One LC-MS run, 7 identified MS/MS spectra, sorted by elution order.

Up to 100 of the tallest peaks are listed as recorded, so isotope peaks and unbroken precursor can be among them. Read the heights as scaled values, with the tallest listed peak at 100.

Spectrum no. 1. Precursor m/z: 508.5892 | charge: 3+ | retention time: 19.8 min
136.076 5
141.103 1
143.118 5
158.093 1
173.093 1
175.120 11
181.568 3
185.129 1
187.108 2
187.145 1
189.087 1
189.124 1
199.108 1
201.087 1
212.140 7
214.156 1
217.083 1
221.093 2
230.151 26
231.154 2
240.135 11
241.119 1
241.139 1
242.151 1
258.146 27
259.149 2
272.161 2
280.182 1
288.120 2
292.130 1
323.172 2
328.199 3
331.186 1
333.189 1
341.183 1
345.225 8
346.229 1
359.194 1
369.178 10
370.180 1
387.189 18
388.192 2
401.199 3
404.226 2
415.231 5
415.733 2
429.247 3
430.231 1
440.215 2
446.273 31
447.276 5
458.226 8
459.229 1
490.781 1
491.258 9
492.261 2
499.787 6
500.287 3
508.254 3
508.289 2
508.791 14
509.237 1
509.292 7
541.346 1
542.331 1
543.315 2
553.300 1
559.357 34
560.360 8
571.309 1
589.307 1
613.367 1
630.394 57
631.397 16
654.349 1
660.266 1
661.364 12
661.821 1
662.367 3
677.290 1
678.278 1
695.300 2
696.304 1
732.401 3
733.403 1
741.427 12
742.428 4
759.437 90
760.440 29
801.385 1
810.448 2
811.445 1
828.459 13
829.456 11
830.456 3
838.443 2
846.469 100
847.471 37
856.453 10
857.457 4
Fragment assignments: y1 175.120; y3 333.189; y4 404.226; y5 491.258; y6 661.364; y6++ 331.186; y7 732.401; y8++ 415.231; b2 221.093; b3 292.130; b7 695.300; y1-NH3 158.093; b7-H2O 677.290; b7-NH3 678.278; Imm-Y 136.076; Imm-K(ac) 143.118; y8++ 13C 415.733; y5 13C 492.261; y6 13C 662.367; b7 13C 696.304; y7 13C 733.403
Hits:
* YGATSTNPAK[Acetyl]SASAR, probability 0.90
Backbone bonds with an ion: 9 of 14 | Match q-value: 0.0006

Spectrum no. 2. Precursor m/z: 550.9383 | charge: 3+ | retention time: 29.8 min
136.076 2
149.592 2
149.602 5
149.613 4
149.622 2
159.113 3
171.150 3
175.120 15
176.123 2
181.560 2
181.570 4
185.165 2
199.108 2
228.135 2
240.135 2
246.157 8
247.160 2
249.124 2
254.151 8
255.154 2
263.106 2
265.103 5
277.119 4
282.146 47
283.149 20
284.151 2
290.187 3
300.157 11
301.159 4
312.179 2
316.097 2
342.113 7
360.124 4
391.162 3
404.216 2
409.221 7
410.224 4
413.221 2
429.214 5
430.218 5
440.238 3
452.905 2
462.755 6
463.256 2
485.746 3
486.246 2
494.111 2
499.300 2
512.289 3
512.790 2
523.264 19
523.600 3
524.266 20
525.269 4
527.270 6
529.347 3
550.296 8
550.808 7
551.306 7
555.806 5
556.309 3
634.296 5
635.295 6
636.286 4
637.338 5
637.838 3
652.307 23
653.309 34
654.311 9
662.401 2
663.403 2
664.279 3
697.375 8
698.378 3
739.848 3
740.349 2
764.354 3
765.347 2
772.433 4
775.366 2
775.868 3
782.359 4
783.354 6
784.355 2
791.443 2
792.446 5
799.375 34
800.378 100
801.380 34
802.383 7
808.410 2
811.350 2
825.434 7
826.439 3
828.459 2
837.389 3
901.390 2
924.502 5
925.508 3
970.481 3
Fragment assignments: y1 175.120; y2 312.179; y3 440.238; y4 527.270; y5 697.375; y6 825.434; y6++ 413.221; y7 924.502; y7++ 462.755; y8++ 512.289; y9++ 555.806; y10++ 637.338; y6-NH3 808.410; y6-H2O++ 404.216; b3-H2O 360.124; Imm-Y 136.076; y1 13C 176.123; y7++ 13C 463.256; y8++ 13C 512.790; y9++ 13C 556.309; y10++ 13C 637.838; y5 13C 698.378; y6 13C 826.439; y7 13C 925.508
Hits:
* ETM[Oxidation]YSVVQK[Acetyl]SQHR, probability 0.90
Backbone bonds with an ion: 10 of 12 | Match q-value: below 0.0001 | Source protein: V-type proton ATPase catalytic subunit A (VMA1, P17255) | Protein's organism: Saccharomyces cerevisiae

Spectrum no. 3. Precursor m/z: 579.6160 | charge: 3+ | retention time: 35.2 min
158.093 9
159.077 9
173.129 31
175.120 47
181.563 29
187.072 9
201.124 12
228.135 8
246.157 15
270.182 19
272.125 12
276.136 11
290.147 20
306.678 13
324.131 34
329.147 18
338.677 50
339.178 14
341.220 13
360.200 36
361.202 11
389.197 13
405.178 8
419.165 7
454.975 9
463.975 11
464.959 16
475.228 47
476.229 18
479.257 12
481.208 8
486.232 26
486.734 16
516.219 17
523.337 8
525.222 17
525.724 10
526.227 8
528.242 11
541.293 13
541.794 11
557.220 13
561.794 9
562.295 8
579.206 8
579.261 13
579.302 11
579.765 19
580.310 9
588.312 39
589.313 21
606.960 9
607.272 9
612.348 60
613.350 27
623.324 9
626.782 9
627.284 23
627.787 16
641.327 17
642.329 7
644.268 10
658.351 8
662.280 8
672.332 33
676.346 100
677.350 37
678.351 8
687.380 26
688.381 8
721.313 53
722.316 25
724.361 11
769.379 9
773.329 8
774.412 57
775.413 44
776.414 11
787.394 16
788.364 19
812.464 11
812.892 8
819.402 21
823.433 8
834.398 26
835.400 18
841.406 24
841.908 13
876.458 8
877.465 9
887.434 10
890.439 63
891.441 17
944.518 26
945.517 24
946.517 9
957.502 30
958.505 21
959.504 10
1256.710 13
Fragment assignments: y1 175.120; y4++ 290.147; y5 676.346; y5++ 338.677; y7 876.458; b5 662.280; y1-NH3 158.093; y3-NH3 475.228; y5-CH4SO 612.348; y5-CH4SO++ 306.678; y7-CH4SO 812.464; b4-H2O 516.219; b5-H2O 644.268; internal EFQ 405.178; y5++ 13C 339.178; y3-NH3 13C 476.229; y5-CH4SO 13C 613.350; y5 13C 677.350; y5 13C2 678.351
Hits:
* EEFQQQASLPSM[Oxidation]K[Acetyl]R, probability 0.90
Backbone bonds with an ion: 5 of 13 | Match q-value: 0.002 | Source protein: Trehalose synthase complex regulatory subunit TPS3 (TPS3, P38426) | Protein's organism: Saccharomyces cerevisiae

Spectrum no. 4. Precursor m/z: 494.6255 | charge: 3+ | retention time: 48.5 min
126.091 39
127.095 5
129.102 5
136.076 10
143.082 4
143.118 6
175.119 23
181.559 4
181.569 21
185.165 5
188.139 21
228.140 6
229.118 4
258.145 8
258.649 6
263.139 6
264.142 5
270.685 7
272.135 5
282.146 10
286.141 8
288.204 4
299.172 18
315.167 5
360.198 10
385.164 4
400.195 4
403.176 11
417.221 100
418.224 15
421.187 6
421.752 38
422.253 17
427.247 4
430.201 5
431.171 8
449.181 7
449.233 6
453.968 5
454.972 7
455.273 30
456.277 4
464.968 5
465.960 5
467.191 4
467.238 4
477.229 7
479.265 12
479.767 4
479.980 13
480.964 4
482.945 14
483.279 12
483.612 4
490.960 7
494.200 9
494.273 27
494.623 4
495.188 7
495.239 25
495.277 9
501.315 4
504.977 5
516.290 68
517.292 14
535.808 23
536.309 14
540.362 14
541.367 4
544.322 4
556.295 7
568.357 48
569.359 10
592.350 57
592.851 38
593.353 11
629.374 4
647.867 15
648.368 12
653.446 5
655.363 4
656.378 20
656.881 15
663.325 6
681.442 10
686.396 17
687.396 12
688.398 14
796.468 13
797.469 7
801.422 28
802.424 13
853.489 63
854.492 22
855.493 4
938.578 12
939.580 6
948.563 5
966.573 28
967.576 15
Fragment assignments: y1 175.119; y3 360.198; y4 417.221; y5 516.290; y6 629.374; y7 686.396; y8 801.422; b3 455.273; b3++ 228.140; b4 568.357; b5 681.442; b6 796.468; b7 853.489; b7++ 427.247; b8 966.573; y2-NH3 272.135; y4-NH3 400.195; b8-H2O 948.563; a4 540.362; a5 653.446; a8 938.578; precursor+++ 494.623; internal LD 229.118; internal LDG 286.141; internal K[Acetyl]Q 299.172; Imm-K(ac)-NH3 126.091; Imm-K(ac) 143.118; Imm-K(ac)-NH3 13C 127.095; y4 13C 418.224; b3 13C 456.277; y5 13C 517.292; a4 13C 541.367; b4 13C 569.359; y7 13C 687.396; b6 13C 797.469; y8 13C 802.424; b7 13C 854.492; b7 13C2 855.493; a8 13C 939.580; b8 13C 967.576
Hits:
* RK[Acetyl]QILDGLVGANR, probability 0.99
Backbone bonds with an ion: 9 of 12 | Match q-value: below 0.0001 | Source protein: Trehalose-phosphatase (TPS2, P31688) | Protein's organism: Saccharomyces cerevisiae

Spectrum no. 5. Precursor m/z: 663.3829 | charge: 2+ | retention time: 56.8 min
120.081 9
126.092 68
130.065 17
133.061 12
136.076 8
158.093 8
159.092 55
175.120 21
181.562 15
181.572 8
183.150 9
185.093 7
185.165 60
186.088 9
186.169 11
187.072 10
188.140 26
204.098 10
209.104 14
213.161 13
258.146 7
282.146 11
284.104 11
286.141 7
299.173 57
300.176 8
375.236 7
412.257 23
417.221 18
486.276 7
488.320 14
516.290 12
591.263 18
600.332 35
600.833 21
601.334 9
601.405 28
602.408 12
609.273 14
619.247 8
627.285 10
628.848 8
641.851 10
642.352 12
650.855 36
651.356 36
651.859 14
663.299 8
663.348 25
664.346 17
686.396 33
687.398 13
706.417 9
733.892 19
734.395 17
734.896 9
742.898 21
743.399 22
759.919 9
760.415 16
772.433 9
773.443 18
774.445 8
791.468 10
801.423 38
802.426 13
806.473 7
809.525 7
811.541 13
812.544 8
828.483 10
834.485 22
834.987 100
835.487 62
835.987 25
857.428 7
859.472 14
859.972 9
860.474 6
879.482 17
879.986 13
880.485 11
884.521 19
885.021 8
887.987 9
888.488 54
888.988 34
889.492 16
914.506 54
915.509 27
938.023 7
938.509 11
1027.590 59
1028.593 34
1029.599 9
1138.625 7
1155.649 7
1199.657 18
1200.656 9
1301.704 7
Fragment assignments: y1 175.120; y4 417.221; y5 516.290; y7 686.396; y8 801.423; y9 914.506; y10 1027.590; y11 1155.649; b2 299.173; b3 412.257; y1-NH3 158.093; y11-NH3 1138.625; b2-NH3 282.146; internal LDG 286.141; Imm-K(ac)-NH3 126.092; b2 13C 300.176; y7 13C 687.398; y8 13C 802.426; y9 13C 915.509; y10 13C 1028.593; y10 13C2 1029.599
Hits:
* K[Acetyl]QILDGLVGANR, probability 0.99
Backbone bonds with an ion: 8 of 11 | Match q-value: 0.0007 | Source protein: Trehalose-phosphatase (TPS2, P31688) | Protein's organism: Saccharomyces cerevisiae

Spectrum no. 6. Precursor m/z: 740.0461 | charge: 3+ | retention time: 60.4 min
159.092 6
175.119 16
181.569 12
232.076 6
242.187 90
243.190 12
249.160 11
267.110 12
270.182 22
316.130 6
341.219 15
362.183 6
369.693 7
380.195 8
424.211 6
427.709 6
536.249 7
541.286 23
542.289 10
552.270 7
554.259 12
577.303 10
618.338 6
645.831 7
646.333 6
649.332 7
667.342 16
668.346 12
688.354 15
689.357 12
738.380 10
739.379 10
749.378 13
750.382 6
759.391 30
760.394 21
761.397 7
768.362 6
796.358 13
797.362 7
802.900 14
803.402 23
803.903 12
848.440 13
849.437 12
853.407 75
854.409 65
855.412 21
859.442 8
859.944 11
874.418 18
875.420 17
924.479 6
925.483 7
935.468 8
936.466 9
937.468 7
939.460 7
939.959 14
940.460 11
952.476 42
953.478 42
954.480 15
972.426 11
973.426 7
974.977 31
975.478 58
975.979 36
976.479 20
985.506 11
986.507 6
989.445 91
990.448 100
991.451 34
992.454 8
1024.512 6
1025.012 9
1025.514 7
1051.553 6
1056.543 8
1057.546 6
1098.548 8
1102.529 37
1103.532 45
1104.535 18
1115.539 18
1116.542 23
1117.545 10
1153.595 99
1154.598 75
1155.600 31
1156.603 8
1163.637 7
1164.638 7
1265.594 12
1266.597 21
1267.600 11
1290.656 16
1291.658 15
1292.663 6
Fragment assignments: y1 175.119; y5 618.338; y6 749.378; y7 848.440; y8 985.506; y9 1056.543; y10 1153.595; y10++ 577.303; y11 1290.656; y11++ 645.831; y14++ 802.900; y15++ 859.442; y16++ 939.460; y17++ 974.977; y18++ 1024.512; b2 270.182; b3 341.219; a2 242.187; internal HVMW 554.259; Imm-W 159.092; a2 13C 243.190; y11++ 13C 646.333; y6 13C 750.382; y14++ 13C 803.402; y14++ 13C2 803.903; y7 13C 849.437; y15++ 13C 859.944; y16++ 13C 939.959; y16++ 13C2 940.460; y17++ 13C 975.478; y17++ 13C2 975.979; y17++ 13C3 976.479; y8 13C 986.507; y18++ 13C 1025.012; y18++ 13C2 1025.514; y9 13C 1057.546; y10 13C 1154.598; y10 13C2 1155.600; y10 13C3 1156.603; y11 13C 1291.658; y11 13C2 1292.663
Hits:
* K[Acetyl]VAC[Carbamidomethyl]IGAWHPAHVMWSVAR, probability 0.99
Backbone bonds with an ion: 13 of 18 | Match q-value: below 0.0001 | Source protein: Large ribosomal subunit protein uL3 (RPL3, P14126) | Protein's organism: Saccharomyces cerevisiae

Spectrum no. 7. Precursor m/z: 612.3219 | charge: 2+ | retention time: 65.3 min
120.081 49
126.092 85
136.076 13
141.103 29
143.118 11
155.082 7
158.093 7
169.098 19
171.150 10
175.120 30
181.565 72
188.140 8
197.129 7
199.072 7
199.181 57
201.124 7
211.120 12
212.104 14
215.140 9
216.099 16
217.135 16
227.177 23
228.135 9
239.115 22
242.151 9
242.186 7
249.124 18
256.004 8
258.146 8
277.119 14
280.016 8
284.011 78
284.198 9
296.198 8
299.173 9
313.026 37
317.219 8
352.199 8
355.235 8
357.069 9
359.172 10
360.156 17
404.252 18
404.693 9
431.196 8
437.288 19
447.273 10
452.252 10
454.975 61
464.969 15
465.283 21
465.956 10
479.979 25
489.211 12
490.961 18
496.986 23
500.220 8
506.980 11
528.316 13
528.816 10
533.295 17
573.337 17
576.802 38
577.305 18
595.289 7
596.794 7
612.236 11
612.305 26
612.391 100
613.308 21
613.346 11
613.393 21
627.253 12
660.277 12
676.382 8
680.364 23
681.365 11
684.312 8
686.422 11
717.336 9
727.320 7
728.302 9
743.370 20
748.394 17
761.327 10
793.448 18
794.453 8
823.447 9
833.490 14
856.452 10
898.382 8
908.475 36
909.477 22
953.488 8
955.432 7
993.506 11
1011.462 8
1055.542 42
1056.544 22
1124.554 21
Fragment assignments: y2 317.219; y3 404.252; y4 533.295; y5 680.364; y6 793.448; y7 908.475; y8 1055.542; y9++ 576.802; b2 169.098; b4 431.196; a2 141.103; Imm-F 120.081; Imm-K(ac)-NH3 126.092; Imm-K(ac) 143.118; y9++ 13C 577.305; y5 13C 681.365; y6 13C 794.453; y7 13C 909.477; y8 13C 1056.544
Hits:
* APFDLFESK[Acetyl]K, probability 0.90
* APFDLFESKK[Acetyl], probability 0.05
Too few site-determining ions to place the modification firmly.
Backbone bonds with an ion: 8 of 9 | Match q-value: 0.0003

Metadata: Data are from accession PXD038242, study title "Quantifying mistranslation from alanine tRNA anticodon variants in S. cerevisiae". The sample was prepared from Saccharomyces cerevisiae. Proteolytic enzyme: trypsin. Which instrument and fragmentation? Orbitrap Eclipse and HCD.